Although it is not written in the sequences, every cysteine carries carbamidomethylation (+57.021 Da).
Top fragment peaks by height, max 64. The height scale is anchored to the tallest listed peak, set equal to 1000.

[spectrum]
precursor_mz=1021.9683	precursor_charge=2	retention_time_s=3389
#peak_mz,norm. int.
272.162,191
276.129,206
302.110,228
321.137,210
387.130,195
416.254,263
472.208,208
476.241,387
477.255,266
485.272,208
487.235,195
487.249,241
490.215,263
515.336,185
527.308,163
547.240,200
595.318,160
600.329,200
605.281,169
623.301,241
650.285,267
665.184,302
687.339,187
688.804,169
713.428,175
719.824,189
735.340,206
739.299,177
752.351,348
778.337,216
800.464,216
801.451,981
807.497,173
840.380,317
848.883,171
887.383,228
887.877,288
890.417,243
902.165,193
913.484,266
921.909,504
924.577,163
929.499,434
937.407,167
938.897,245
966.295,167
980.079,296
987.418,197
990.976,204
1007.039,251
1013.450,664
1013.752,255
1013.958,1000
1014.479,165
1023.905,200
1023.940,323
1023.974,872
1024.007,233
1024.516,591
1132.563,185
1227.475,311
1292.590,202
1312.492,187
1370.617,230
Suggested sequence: SLFQFECDSESPTVQLR
Probability correct: 0.99
Calculated monoisotopic mass: 2041.9415 Da
Intensity explained: 28%
Backbone bonds with an ion: 9 of 16
Observed mass: 2041.922 Da
Explained peaks:
| m/z | ion |
|---|---|
| 416.25 | y3+ |
| 515.34 | y4+ |
| 713.43 | y6+ |
| 800.46 | y7+ |
| 929.50 | y8+ |
| 921.91 | y15++ |
| 476.24 | b4+ |
| 623.30 | b5+ |
| 752.35 | b6+ |
| 735.34 | b6-NH3+ |
| 1312.49 | b11-H2O+ |
| 595.32 | a5+ |
| 1013.45 | p-NH3++ |
| 1013.96 | p-NH3++ iso1 |

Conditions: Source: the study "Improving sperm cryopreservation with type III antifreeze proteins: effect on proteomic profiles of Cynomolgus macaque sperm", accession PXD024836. The sample: organism: Macaca fascicularis; material: sperm. The protease used was trypsin. Spectra from timsTOF Pro.